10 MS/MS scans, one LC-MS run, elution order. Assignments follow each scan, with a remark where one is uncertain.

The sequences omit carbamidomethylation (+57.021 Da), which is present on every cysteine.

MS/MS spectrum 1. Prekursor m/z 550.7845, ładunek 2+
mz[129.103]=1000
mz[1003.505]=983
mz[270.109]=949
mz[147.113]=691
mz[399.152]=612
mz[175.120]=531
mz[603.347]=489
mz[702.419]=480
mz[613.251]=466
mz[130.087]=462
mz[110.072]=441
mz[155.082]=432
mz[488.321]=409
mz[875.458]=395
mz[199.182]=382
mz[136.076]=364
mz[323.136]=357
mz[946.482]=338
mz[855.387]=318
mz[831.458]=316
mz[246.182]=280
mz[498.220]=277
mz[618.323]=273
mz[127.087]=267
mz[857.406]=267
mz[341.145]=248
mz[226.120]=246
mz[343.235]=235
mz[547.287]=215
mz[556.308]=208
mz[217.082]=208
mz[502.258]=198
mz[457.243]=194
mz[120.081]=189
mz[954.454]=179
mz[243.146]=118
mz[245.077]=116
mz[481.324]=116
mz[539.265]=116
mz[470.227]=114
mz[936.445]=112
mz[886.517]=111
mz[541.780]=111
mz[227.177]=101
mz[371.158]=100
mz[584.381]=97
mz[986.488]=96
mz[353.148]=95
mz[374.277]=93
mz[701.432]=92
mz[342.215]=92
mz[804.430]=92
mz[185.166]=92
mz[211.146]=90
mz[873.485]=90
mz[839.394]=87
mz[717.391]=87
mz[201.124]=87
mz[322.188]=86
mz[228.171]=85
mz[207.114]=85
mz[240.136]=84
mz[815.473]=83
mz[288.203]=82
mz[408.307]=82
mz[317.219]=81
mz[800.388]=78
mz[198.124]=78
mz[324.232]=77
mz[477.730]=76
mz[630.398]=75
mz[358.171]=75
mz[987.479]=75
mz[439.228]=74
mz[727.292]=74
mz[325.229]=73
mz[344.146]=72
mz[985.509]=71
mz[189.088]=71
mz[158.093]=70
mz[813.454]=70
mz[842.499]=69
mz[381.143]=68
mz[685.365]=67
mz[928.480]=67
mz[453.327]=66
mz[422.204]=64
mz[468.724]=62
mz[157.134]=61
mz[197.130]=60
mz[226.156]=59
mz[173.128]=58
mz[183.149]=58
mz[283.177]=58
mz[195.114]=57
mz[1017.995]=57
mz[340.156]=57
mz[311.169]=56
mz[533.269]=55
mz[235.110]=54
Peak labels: 147.113: y1, 246.182: y2, 374.277: y3, 488.321: y4, 603.347: y5, 702.419: y6, 831.458: y7, 946.482: y8, 1003.505: y9, 502.258: y9²⁺, 155.082: b2, 270.109: b3, 399.152: b4, 498.220: b5, 613.251: b6, 727.292: b7, 855.387: b8, 954.454: b9, 477.730: b9²⁺, 129.103: y1-H2O, 130.087: y1-NH3, 228.171: y2-H2O, 813.454: y7-H2O, 928.480: y8-H2O, 986.488: y9-NH3, 381.143: b4-H2O, 936.445: b9-H2O, 468.724: b9-H2O²⁺, 127.087: a2, 371.158: a4, 470.227: a5, 541.780: precursor-H2O²⁺, 217.082: internal DE-CO, 243.146: internal NK, 245.077: internal DE, 342.215: internal NKV, 344.146: internal DEV, 358.171: internal DNK, 457.243: internal VDNK
Possible identities:
* PGDEVDNKVK, near certain
Calculated mass: 1099.5510 Da
Protein match: DNA-dependent protein kinase catalytic subunit (PRKDC, P78527)

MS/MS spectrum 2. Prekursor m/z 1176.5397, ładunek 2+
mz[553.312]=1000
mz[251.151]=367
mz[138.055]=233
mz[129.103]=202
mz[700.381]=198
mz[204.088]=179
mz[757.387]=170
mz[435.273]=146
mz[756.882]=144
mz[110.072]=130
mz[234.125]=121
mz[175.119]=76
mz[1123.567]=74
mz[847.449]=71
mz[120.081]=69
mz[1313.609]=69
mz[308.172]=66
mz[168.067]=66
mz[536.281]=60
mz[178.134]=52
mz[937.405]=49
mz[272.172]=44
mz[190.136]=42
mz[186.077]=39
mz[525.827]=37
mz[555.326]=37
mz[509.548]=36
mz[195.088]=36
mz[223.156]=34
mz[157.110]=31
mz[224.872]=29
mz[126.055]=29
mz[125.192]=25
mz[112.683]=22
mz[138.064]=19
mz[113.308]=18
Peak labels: 175.119: y1, 272.172: y2, 553.312: y5, 700.381: y6, 847.449: y7, 1123.567: y9, 251.151: b2, 308.172: b3, 937.405: b8, 157.110: y1-H2O, 536.281: y5-NH3, 223.156: a2, 195.088: internal HG, 110.072: imm(H), 120.081: imm(F)
Possible identities:
* LHGQEEQDQYFEFFPPSPR with an M+1 precursor, likely
* LHGQEEQDQ(deam)YFEFFPPSPR, long shot
Protein match: Beta-1,4-glucuronyltransferase 1 (B4GAT1, O43505)

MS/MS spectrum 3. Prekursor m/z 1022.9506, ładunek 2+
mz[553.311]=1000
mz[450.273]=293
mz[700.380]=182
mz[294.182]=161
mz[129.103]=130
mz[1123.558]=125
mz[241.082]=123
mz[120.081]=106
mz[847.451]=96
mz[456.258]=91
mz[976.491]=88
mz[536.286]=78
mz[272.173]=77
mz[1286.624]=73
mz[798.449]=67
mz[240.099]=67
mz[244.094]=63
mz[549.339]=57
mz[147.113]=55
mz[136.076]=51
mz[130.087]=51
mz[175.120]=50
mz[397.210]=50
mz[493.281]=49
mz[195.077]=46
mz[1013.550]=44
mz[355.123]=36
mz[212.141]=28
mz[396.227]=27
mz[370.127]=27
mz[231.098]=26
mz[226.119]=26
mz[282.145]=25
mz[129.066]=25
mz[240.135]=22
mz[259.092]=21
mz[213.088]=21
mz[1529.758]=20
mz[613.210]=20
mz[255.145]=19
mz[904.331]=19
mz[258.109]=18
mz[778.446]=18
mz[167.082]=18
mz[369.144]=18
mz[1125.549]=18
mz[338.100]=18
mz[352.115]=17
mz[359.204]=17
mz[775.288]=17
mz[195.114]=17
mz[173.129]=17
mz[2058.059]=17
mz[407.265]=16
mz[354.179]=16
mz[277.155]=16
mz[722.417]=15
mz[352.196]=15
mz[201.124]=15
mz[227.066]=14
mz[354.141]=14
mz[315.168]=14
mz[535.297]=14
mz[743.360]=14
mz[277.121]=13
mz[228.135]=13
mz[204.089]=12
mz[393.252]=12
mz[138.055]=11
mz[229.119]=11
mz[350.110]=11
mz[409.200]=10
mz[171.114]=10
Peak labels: 175.120: y1, 272.173: y2, 359.204: y3, 456.258: y4, 553.311: y5, 700.380: y6, 847.451: y7, 976.491: y8, 1123.558: y9, 1286.624: y10, 258.109: b2, 255.145: y2-NH3, 535.297: y5-H2O, 536.286: y5-NH3, 240.099: b2-H2O, 241.082: b2-NH3, 369.144: b3-H2O, 370.127: b3-NH3, 613.210: b5-H2O, 904.331: b7-H2O, 195.114: internal PP, 231.098: internal EE-CO, 244.094: internal DQ, 259.092: internal EE, 277.121: internal FE, 282.145: internal PPS, 120.081: imm(F), 136.076: imm(Y)
Possible identities:
* QEEQ(deam)DQYFEFFPPSPR, toss-up
* QEEQDQ(deam)YFEFFPPSPR, toss-up
Protein match: Beta-1,4-glucuronyltransferase 1 (B4GAT1, O43505)

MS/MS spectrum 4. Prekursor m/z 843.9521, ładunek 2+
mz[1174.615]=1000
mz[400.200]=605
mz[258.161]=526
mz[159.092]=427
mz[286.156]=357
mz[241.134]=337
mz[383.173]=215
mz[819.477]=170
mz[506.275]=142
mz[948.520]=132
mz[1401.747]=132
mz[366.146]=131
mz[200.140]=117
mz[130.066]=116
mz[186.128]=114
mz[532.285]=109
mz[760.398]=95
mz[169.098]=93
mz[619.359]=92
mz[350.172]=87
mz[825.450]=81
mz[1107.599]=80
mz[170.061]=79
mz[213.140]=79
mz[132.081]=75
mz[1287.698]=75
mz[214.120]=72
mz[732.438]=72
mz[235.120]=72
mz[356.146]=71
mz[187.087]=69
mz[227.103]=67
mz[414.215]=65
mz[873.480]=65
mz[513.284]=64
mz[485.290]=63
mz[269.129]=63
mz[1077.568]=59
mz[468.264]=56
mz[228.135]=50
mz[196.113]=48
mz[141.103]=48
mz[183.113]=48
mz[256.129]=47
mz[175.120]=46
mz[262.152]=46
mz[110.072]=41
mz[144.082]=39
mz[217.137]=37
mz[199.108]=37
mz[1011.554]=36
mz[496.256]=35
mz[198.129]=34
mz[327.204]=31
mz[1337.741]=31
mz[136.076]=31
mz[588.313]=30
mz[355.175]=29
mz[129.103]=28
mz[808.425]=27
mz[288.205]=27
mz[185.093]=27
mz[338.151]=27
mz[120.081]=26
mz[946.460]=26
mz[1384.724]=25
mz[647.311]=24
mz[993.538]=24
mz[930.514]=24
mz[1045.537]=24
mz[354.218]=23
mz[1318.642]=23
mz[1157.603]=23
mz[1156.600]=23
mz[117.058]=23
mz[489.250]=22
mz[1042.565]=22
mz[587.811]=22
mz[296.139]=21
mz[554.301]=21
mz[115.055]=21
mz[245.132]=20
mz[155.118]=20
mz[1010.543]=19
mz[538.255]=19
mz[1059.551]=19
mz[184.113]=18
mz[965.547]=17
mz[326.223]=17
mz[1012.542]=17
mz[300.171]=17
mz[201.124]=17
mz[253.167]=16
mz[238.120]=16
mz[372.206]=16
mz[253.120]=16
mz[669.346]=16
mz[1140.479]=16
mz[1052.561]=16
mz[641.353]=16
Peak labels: 253.120: y2, 350.172: y3, 506.275: y4, 619.359: y5, 732.438: y6, 819.477: y7, 948.520: y8, 1077.568: y9, 1174.615: y10, 587.811: y10²⁺, 1287.698: y11, 1401.747: y12, 286.156: b2, 400.200: b3, 513.284: b4, 489.250: y4-NH3, 930.514: y8-H2O, 1059.551: y9-H2O, 1156.600: y10-H2O, 1384.724: y12-NH3, 383.173: b3-NH3, 496.256: b4-NH3, 258.161: a2, 372.206: a3, 485.290: a4, 141.103: internal PA-CO, 169.098: internal PA, 183.113: internal SL-H2O, 199.108: internal PE-CO, 200.140: internal NL-CO, 201.124: internal SL, 214.120: internal VN, 227.103: internal PE, 228.135: internal NL, 327.204: internal VNL, 356.146: internal PEE, 669.346: internal PEESLL, 136.076: imm(Y), 159.092: imm(W), 588.313: y10²⁺+i, 1157.603: y10-H2O+i
Possible identities:
* WVNLPEESLLRPAY, near certain
Calculated mass: 1685.8777 Da
Protein match: Beta-1,4-glucuronyltransferase 1 (B4GAT1, O43505)

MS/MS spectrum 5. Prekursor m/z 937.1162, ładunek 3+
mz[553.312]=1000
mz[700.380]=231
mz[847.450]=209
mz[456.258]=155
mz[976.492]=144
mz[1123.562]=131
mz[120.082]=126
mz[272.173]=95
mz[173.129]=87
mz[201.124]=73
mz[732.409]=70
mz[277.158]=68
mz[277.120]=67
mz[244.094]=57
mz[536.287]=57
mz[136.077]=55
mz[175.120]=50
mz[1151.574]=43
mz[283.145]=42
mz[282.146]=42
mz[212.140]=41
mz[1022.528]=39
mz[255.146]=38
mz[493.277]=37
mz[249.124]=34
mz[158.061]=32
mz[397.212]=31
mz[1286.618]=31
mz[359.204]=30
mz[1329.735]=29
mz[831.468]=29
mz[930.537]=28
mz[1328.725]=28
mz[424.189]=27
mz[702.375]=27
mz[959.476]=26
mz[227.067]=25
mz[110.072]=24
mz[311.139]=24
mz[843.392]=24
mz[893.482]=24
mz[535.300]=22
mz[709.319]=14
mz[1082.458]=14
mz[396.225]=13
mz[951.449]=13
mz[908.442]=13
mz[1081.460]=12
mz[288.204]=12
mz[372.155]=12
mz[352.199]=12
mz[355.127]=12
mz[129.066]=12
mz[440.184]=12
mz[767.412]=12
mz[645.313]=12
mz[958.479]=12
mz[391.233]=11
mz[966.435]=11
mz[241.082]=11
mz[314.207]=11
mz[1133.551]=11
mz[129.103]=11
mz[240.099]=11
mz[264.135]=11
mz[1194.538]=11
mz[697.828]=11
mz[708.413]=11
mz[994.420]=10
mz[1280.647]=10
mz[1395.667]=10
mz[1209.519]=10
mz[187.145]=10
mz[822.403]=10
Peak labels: 175.120: y1, 272.173: y2, 359.204: y3, 456.258: y4, 553.312: y5, 277.158: y5²⁺, 700.380: y6, 847.450: y7, 976.492: y8, 1123.562: y9, 1286.618: y10, 201.124: b2, 314.207: b3, 708.413: b7, 893.482: b9, 1022.528: b10, 1151.574: b11, 697.828: b13²⁺, 843.392: b15²⁺, 255.146: y2-NH3, 535.300: y5-H2O, 536.287: y5-NH3, 958.479: y8-H2O, 173.129: a2, 244.094: internal QD, 249.124: internal FE-CO, 264.135: internal PPS-H2O, 277.120: internal FE, 282.146: internal PPS, 283.145: internal YF-CO, 311.139: internal YF, 372.155: internal QDQ, 424.189: internal FEF, 440.184: internal YFE, 110.072: imm(H), 120.082: imm(F), 136.077: imm(Y), 959.476: y8-H2O+i
Possible identities:
* SLLSGLHGQEEQDQYFEFFPPSPR with an M+1 precursor, very likely
Calculated mass: 2807.3191 Da
Protein match: Beta-1,4-glucuronyltransferase 1 (B4GAT1, O43505)

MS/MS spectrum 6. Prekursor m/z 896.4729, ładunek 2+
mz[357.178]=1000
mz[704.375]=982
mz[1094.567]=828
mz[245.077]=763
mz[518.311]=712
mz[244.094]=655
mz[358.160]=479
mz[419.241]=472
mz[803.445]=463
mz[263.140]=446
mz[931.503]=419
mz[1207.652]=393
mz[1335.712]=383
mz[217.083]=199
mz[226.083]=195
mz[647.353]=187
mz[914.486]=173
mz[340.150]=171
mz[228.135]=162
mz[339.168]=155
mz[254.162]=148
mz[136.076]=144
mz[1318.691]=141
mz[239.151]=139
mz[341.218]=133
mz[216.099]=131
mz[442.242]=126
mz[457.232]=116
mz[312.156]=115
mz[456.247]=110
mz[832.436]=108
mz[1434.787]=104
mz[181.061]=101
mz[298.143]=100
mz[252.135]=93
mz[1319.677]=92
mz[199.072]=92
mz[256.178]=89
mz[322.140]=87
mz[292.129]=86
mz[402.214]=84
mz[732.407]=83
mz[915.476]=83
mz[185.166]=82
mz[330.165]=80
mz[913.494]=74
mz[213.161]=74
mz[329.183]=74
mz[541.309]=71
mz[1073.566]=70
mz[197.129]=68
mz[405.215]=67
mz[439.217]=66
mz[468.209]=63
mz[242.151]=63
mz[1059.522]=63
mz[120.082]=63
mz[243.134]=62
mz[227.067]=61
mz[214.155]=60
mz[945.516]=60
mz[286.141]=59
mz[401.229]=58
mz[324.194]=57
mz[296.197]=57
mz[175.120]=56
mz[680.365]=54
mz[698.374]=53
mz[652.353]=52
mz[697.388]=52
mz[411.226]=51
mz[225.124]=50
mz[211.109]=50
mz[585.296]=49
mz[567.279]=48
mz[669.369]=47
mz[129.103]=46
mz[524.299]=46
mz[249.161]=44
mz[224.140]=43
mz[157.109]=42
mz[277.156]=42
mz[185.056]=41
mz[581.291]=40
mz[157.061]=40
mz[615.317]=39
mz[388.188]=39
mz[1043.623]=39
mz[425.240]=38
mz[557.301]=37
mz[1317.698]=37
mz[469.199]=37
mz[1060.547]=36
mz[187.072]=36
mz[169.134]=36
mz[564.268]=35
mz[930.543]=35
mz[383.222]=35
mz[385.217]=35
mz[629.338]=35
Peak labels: 263.140: y2, 419.241: y3, 518.311: y4, 647.353: y5, 704.375: y6, 803.445: y7, 931.503: y8, 1094.567: y9, 1207.652: y10, 1335.712: y11, 1434.787: y12, 244.094: b2, 357.178: b3, 456.247: b4, 697.388: b6, 401.229: y3-H2O, 402.214: y3-NH3, 629.338: y5-H2O, 913.494: y8-H2O, 1317.698: y11-H2O, 1318.691: y11-NH3, 226.083: b2-H2O, 227.067: b2-NH3, 339.168: b3-H2O, 340.150: b3-NH3, 439.217: b4-NH3, 567.279: b5-NH3, 680.365: b6-NH3, 216.099: a2, 329.183: a3, 185.166: internal LV-CO, 187.072: internal GE, 213.161: internal LV, 214.155: internal QL-CO, 225.124: internal EL-H2O, 228.135: internal VQ, 242.151: internal QL, 243.134: internal EL, 249.161: internal LY-CO, 254.162: internal RP, 256.178: internal VR, 277.156: internal LY, 286.141: internal VGE, 292.129: internal YQ, 341.218: internal LVQ, 405.215: internal QLY, 442.242: internal GEVR, 120.082: imm(F), 136.076: imm(Y)
Possible identities:
* NELVQLYQVGEVRPF with an M+1 precursor, likely
* N(deam)ELVQLYQVGEVRPF, long shot
Protein match: Beta-1,4-glucuronyltransferase 1 (B4GAT1, O43505)

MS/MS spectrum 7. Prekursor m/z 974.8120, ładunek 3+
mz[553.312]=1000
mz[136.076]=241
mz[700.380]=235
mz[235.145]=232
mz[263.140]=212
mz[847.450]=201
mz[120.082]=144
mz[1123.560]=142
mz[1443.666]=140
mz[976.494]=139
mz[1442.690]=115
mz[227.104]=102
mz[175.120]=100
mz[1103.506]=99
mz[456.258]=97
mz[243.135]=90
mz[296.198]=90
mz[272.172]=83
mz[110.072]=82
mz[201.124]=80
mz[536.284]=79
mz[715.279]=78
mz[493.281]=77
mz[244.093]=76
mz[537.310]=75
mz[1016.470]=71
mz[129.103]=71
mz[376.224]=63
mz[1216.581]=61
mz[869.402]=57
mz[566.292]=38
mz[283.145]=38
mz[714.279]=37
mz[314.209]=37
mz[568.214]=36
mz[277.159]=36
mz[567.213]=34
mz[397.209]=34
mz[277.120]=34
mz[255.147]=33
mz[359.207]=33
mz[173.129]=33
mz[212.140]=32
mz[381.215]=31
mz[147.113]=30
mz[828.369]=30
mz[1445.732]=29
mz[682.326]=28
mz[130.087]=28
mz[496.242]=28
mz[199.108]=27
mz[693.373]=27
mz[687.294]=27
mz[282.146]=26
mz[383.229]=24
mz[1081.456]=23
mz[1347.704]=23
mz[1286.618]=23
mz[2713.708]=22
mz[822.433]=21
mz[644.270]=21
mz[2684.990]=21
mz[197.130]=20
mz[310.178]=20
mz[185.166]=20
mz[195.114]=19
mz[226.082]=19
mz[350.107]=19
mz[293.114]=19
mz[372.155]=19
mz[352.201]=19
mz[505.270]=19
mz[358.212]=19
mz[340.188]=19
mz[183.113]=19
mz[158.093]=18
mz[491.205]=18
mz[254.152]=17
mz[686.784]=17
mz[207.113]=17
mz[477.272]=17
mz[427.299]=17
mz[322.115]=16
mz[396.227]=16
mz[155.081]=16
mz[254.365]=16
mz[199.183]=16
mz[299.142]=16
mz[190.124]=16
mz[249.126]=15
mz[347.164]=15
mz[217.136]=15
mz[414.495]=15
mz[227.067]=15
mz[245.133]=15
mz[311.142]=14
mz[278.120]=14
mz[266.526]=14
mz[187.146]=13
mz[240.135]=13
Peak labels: 175.120: y1, 272.172: y2, 359.207: y3, 456.258: y4, 553.312: y5, 277.159: y5²⁺, 700.380: y6, 847.450: y7, 976.494: y8, 1123.560: y9, 1286.618: y10, 201.124: b2, 314.209: b3, 158.093: y1-NH3, 255.147: y2-NH3, 536.284: y5-NH3, 183.113: b2-H2O, 296.198: b3-H2O, 173.129: a2, 195.114: internal PP, 244.093: internal QD, 249.126: internal FE-CO, 277.120: internal FE, 282.146: internal PPS, 283.145: internal YF-CO, 311.142: internal YF, 372.155: internal QDQ, 110.072: imm(H), 120.082: imm(F), 136.076: imm(Y)
Possible identities:
* LSLLSGLHGQEEQDQYFEFFPPSPR with an M+1 precursor, very likely
Calculated mass: 2920.4032 Da
Protein match: Beta-1,4-glucuronyltransferase 1 (B4GAT1, O43505)

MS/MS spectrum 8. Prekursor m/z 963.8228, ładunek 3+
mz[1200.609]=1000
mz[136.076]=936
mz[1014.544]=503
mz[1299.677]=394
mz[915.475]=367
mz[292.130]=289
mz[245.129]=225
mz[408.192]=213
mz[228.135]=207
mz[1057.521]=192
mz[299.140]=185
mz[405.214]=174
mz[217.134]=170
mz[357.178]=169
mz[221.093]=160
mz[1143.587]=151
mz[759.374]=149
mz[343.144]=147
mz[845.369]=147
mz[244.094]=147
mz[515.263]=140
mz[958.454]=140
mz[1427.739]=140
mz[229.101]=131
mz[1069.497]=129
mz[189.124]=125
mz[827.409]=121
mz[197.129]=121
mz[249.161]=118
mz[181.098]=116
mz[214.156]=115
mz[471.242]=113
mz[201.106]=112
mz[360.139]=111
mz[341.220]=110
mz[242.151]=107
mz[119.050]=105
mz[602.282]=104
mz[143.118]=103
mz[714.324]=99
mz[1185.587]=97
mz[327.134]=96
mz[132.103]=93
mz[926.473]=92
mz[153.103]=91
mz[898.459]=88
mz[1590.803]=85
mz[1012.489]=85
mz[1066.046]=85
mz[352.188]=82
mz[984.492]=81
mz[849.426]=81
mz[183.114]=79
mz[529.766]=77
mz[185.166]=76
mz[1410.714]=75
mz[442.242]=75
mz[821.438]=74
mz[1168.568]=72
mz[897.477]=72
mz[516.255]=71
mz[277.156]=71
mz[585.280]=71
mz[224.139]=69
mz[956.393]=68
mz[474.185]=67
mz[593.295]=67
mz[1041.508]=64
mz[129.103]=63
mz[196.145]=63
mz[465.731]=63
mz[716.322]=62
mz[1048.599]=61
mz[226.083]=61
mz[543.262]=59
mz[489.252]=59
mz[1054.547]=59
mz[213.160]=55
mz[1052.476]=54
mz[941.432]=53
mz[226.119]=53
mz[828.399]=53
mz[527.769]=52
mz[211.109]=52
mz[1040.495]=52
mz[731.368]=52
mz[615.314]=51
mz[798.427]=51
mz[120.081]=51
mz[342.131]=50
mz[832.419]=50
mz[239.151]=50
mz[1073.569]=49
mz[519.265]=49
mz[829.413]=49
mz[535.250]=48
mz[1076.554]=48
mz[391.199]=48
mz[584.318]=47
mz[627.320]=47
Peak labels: 132.103: y1, 189.124: y2, 352.188: y3, 759.374: y6, 915.475: y7, 1014.544: y8, 1143.587: y9, 1200.609: y10, 1299.677: y11, 1427.739: y12, 1590.803: y13, 229.101: b2, 360.139: b3, 474.185: b4, 602.282: b5, 716.322: b6, 845.369: b7, 958.454: b8, 1057.521: b9, 1185.587: b10, 593.295: b10²⁺, 731.368: b12²⁺, 1410.714: y12-NH3, 342.131: b3-H2O, 941.432: b8-NH3, 1040.495: b9-NH3, 201.106: a2, 185.166: internal LV-CO, 213.160: internal LV, 214.156: internal QL-CO, 217.134: internal PF-CO, 221.093: internal YG, 226.083: internal NE-H2O, 228.135: internal VQ, 242.151: internal QL, 244.094: internal NE, 245.129: internal PF, 249.161: internal LY-CO, 277.156: internal LY, 292.130: internal YQ, 299.140: internal YY-CO, 327.134: internal YY, 341.220: internal LVQ, 343.144: internal PMN, 357.178: internal NEL, 391.199: internal YQV, 405.214: internal QLY, 408.192: internal PFY, 442.242: internal GEVR, 471.242: internal PMNK, 585.280: internal PMNKN, 714.324: internal PMNKNE, 120.081: imm(F), 136.076: imm(Y)
Possible identities:
* MPMNKNELVQLYQVGEVRPFYYGL with an M+1 precursor, very likely
Calculated mass: 2887.4401 Da
Protein match: Beta-1,4-glucuronyltransferase 1 (B4GAT1, O43505)

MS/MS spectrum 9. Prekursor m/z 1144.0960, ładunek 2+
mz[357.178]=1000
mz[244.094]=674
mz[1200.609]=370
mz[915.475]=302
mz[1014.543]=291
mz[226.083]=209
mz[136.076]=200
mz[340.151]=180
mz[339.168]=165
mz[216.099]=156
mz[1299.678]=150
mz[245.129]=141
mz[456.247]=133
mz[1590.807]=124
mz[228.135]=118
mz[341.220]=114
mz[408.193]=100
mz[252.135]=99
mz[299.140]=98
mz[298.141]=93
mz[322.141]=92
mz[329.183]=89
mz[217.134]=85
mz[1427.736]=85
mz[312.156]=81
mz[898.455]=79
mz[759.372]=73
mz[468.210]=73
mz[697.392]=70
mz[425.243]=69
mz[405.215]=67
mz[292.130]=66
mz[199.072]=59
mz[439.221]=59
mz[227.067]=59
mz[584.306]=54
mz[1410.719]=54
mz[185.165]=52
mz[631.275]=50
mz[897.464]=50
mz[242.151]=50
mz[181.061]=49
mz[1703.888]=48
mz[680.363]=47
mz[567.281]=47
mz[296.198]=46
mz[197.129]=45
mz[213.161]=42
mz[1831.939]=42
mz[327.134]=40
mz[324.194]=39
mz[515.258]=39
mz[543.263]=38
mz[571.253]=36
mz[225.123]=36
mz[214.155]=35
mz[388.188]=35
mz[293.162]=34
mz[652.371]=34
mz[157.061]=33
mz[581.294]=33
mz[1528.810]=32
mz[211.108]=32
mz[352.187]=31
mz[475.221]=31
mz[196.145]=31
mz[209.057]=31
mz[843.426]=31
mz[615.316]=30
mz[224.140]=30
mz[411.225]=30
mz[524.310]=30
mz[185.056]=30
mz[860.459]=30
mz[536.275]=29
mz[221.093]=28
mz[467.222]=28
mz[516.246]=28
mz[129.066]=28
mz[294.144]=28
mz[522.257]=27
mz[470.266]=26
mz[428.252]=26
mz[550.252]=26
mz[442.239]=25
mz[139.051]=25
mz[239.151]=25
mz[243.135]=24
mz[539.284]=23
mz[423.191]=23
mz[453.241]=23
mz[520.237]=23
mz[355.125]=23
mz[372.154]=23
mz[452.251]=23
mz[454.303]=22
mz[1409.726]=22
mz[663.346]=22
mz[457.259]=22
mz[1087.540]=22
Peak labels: 352.187: y3, 759.372: y6, 915.475: y7, 1014.543: y8, 1200.609: y10, 1299.678: y11, 1427.736: y12, 1590.807: y13, 1703.888: y14, 1831.939: y15, 244.094: b2, 357.178: b3, 456.247: b4, 584.306: b5, 697.392: b6, 860.459: b7, 1528.810: b13, 898.455: y7-NH3, 1409.726: y12-H2O, 1410.719: y12-NH3, 226.083: b2-H2O, 227.067: b2-NH3, 339.168: b3-H2O, 340.151: b3-NH3, 439.221: b4-NH3, 567.281: b5-NH3, 680.363: b6-NH3, 843.426: b7-NH3, 216.099: a2, 329.183: a3, 428.252: a4, 185.165: internal LV-CO, 213.161: internal LV, 214.155: internal QL-CO, 217.134: internal PF-CO, 221.093: internal YG, 225.123: internal EL-H2O, 228.135: internal VQ, 242.151: internal QL, 243.135: internal EL, 245.129: internal PF, 292.130: internal YQ, 299.140: internal YY-CO, 327.134: internal YY, 341.220: internal LVQ, 405.215: internal QLY, 408.193: internal PFY, 442.239: internal GEVR, 454.303: internal LVQL, 470.266: internal ELVQ, 571.253: internal PFYY, 136.076: imm(Y)
Possible identities:
* NELVQLYQVGEVRPFYYGL, near certain
Calculated mass: 2286.1685 Da
Protein match: Beta-1,4-glucuronyltransferase 1 (B4GAT1, O43505)

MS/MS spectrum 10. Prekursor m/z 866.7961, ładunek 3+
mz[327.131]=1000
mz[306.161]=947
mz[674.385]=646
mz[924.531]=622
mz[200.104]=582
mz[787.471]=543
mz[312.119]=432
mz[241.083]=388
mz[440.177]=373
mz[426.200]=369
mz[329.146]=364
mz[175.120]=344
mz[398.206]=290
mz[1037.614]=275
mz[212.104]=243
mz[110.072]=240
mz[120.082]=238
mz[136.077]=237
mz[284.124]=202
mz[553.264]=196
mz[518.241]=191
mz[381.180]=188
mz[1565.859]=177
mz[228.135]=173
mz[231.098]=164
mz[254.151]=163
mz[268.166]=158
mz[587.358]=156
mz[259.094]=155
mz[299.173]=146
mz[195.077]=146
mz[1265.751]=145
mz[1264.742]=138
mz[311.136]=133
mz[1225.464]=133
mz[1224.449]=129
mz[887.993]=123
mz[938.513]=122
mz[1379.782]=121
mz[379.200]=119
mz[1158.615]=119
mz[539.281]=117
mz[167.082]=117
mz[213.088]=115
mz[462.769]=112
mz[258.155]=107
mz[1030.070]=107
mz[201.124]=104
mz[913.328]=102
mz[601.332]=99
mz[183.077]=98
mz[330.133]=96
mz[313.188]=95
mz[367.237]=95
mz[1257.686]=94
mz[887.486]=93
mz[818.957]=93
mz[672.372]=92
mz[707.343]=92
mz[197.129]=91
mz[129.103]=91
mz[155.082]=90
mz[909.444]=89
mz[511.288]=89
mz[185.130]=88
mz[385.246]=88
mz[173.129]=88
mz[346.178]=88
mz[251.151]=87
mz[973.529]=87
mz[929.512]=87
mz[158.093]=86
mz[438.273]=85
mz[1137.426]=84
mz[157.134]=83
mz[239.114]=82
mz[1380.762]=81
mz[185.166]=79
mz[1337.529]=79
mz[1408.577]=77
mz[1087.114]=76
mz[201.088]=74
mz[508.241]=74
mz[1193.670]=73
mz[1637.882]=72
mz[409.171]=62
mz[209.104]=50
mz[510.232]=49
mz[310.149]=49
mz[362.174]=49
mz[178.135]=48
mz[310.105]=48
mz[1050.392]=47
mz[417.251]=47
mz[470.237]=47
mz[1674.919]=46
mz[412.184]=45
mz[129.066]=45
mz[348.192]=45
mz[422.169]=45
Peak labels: 175.120: y1, 417.251: y3, 587.358: y5, 674.385: y6, 787.471: y7, 924.531: y8, 462.769: y8²⁺, 1037.614: y9, 1264.742: y11, 1565.859: y14, 818.957: y15²⁺, 887.486: y16²⁺, 973.529: y18²⁺, 1030.070: y19²⁺, 1193.670: y22²⁺, 212.104: b2, 327.131: b3, 426.200: b4, 539.281: b5, 158.093: y1-NH3, 195.077: b2-NH3, 310.105: b3-NH3, 409.171: b4-NH3, 398.206: a4, 511.288: a5, 329.146: internal NDV, 110.072: imm(H), 887.993: y16²⁺+i, 1265.751: y11+i
Possible identities:
* PNDVILATHASVDNLLHLSGLLER with an M+1 precursor, very likely
Calculated mass: 2596.3973 Da
Protein match: Beta-1,4-glucuronyltransferase 1 (B4GAT1, O43505)

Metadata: Organism of origin: Homo sapiens. Fragmentation used: HCD.